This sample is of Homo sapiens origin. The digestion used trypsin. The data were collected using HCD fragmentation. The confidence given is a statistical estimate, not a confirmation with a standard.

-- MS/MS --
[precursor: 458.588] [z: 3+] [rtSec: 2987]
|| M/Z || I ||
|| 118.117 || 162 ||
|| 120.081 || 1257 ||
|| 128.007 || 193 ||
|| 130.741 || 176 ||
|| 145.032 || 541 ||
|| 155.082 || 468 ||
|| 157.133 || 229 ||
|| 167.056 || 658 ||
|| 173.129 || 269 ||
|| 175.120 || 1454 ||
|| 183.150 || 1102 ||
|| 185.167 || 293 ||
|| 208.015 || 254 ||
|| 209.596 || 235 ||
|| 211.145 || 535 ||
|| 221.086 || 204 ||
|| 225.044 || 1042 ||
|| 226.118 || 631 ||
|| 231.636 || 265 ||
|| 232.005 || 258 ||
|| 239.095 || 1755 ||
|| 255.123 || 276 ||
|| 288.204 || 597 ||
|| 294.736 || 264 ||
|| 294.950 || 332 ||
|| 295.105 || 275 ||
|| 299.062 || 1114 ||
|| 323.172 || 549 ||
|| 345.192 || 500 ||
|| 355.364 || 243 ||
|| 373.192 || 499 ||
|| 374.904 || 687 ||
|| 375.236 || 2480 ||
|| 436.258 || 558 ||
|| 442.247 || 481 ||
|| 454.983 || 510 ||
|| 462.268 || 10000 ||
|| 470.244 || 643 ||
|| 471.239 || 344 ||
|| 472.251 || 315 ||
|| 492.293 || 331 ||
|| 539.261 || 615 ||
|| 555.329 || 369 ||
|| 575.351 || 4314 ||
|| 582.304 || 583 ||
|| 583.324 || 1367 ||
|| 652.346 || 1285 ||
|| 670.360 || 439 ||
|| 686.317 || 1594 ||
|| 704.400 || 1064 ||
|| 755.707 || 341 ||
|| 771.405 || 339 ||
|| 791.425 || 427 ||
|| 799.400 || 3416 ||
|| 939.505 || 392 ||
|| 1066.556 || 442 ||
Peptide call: IPPGAFSELSSLR, 0.99
PTMs: none; Theoretical neutral mass: 1372.7351 Da; Matched intensity: 69%; From protein: Podocan (PODN, Q7Z5L7)
Interpreted peaks:
* 175.12 = y1
* 288.20 = y2
* 375.24 = y3
* 462.27 = y4
* 231.64 = y4 2+
* 575.35 = y5
* 704.40 = y6
* 791.43 = y7
* 1066.56 = y10
* 582.30 = y11 2+
* 211.15 = b2
* 436.26 = b5
* 583.32 = b6
* 670.36 = b7
* 799.40 = b8
* 652.35 = b7-H2O
* 183.15 = a2
* 555.33 = a6
* 771.41 = a8
* 155.08 = int. PG
* 226.12 = int. PGA
* 323.17 = int. PPGA
* 470.24 = int. PPGAF
* 120.08 = immonium F